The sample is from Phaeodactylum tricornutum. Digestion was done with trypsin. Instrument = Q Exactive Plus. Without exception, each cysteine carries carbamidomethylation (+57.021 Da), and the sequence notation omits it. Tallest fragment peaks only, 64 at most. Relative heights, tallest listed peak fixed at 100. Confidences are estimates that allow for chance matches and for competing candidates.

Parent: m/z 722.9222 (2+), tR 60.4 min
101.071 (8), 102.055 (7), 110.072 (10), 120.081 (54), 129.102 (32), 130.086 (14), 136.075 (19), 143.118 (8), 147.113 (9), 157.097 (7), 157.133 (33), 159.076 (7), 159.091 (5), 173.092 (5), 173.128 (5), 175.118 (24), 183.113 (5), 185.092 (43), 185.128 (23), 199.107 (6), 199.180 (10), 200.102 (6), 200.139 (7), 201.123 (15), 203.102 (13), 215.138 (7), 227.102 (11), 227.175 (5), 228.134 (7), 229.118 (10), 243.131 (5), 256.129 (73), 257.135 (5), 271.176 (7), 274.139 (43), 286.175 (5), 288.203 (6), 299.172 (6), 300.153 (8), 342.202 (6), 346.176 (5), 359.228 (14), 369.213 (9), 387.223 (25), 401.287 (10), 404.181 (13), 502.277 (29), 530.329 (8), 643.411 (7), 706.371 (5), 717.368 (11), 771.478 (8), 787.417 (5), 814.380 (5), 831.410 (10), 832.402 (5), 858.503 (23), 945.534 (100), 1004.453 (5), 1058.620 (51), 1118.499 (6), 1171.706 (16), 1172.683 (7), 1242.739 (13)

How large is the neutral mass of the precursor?
Computed: 1443.830 Da. Method: (m/z − 1.00728) × 2.

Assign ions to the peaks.
175.12 (y(1)), 288.20 (y(2)), 401.29 (y(3)), 530.33 (y(4)), 643.41 (y(5)), 771.48 (y(6)), 858.50 (y(7)), 945.53 (y(8)), 1058.62 (y(9)), 1171.71 (y(10)), 1242.74 (y(11)), 203.10 (b(2)), 274.14 (b(3)), 387.22 (b(4)), 271.18 (y(2)-NH3), 185.09 (b(2)-H2O), 256.13 (b(3)-H2O), 369.21 (b(4)-H2O), 359.23 (a(4)), 157.13 (int(AL-CO)), 173.09 (int(TA)), 173.13 (int(IS-CO)), 183.11 (int(IS-H2O)), 185.13 (int(AL)), 199.18 (int(LI-CO)), 201.12 (int(IS)), 215.14 (int(LE-CO)), 227.18 (int(LI)), 243.13 (int(LE)), 286.18 (int(TAL)), 101.07 (imm Q), 102.06 (imm E)

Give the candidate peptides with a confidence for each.
TTALISSQLELLR (very strong, 99%)